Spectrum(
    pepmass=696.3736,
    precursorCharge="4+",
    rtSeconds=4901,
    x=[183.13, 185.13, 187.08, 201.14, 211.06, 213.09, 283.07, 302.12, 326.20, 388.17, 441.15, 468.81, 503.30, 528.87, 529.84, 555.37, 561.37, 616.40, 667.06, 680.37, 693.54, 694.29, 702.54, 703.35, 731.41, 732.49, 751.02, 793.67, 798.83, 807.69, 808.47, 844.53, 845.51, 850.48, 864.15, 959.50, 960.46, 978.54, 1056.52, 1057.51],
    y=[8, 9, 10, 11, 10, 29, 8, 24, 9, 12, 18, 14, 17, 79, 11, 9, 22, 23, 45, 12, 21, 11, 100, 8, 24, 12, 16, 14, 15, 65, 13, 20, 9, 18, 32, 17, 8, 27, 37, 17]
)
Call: RPELKPTPSDPNAPLLPDLDIDVNR
Confidence: near certain, 99%
Lower-ranked matches: -
Mods: none
Formula: C122H200N34O40
Matched intensity: 68%
Protein match: DUF490 domain-containing protein (HKX05_04040, A0A7Y7URV1)
Stretches of unproven order: R1-D10, P11-N12, V23-R25
Explained peaks:
- 388.17: y3
- 468.81: b13+++
- 503.30: y4
- 528.87: y9++
- 561.37: b10++
- 616.40: y5
- 667.06: b12++
- 693.54: b13-H2O++ or a6
- 702.54: b13++
- 731.41: y6
- 732.49: y6 M+1
- 751.02: b14++
- 807.69: b15++
- 844.53: y7
- 845.51: y7 M+1
- 864.15: b16++
- 959.50: y8
- 960.46: y8 M+1
- 1056.52: y9
- 1057.51: y9 M+1

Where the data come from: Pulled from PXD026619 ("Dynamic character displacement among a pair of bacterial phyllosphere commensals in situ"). The study's record names Rhizobium sp. Leaf68 and Sphingomonas sp. Leaf257. The enzyme used for digestion was trypsin. Instrument used: Orbitrap Fusion. Fragmentation used: HCD. MS2 resolution: low (0.5 m/z tolerance).